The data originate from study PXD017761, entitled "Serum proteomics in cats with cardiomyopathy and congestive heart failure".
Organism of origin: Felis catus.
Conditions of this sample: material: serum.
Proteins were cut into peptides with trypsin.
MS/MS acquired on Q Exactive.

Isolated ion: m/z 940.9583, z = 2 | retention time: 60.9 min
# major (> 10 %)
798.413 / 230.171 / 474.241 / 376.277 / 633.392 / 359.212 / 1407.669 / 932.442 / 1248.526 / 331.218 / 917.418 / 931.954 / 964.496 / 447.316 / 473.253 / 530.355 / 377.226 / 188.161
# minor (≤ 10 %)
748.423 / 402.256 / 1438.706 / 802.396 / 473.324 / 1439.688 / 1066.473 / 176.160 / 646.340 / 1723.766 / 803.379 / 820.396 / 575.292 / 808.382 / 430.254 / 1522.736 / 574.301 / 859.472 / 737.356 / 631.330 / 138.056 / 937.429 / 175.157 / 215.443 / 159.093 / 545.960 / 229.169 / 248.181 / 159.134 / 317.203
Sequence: (tmt)-EN(deam)TGGNNSEDWAK(tmt) [about even]; alternatively (tmt)-ENTGGNN(deam)SEDWAK(tmt) [less likely]
Protein match: Serotransferrin (TF, A0ABI7XZV6)
Protein's organism: Felis catus
Assigned peaks (first sequence): 159.093 (Imm-W), 230.171 (cleaved tag), 331.218 (a1), 359.212 (b1), 376.277 (y1), 447.316 (y2), 474.241 (b2), 575.292 (b3), 633.392 (y3), 748.423 (y4), 803.379 (b6), 917.418 (b7), 931.954 (p-18^2), 932.442 (p-17^2), 964.496 (y6), 1248.526 (b10), 1407.669 (y11)